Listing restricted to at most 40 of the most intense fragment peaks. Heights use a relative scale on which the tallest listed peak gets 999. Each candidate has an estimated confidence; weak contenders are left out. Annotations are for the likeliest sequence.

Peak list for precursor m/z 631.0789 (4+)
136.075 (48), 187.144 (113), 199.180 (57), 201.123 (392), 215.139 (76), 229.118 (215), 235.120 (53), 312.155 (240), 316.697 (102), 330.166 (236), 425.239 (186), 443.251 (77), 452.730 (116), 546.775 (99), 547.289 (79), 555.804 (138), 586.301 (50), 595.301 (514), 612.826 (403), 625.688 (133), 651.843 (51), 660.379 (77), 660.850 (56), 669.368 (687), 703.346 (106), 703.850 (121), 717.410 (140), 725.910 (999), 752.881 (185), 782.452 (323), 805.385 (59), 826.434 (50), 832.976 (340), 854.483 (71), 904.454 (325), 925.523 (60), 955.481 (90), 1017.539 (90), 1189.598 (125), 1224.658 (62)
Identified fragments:
826.434,y8
955.481,y9
546.775,y10^2
1189.598,y11
595.301,y11^2
651.843,y12^2
703.346,y13^2
752.881,y14^2
547.289,b4
660.379,b5
904.454,b7
452.730,b7^2
1017.539,b8
201.123,y2-NH3
586.301,y11-H2O^2
136.075,immonium Y
703.850,y13^2 isotope
Best match: VYRQLEDIVCIPHEEAIHASAK (confidence 0.90)
Modified residues: none; Monoisotopic mass: 2520.2795 Da; Precursor mass error: +2.8 ppm; Protein match: Elongation factor 4 (lepA, B2UQX7); Location: 145-166; Species: Akkermansia muciniphila; Observed mass: 2520.286 Da
Apparently also in the isolation window: DLTIIINGQAHSVKVER (3+, m/z 631.69): b2 229.118, b3 330.166, b4 443.251, y7 854.483, y8 925.523

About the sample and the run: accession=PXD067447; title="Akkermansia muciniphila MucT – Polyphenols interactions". The biological material was derived from Akkermansia muciniphila ATCC BAA-835. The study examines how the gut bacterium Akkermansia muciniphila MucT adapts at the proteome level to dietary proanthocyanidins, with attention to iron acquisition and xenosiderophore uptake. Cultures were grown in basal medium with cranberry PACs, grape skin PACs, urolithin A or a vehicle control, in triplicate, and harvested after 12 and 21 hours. Experimental condition: strain: MucT (ATCC BAA-835); material: cells; medium: basal medium; treatment: vehicle control; time: 12 h. The digest was prepared with trypsin. Setup: Orbitrap Exploris 480, HCD.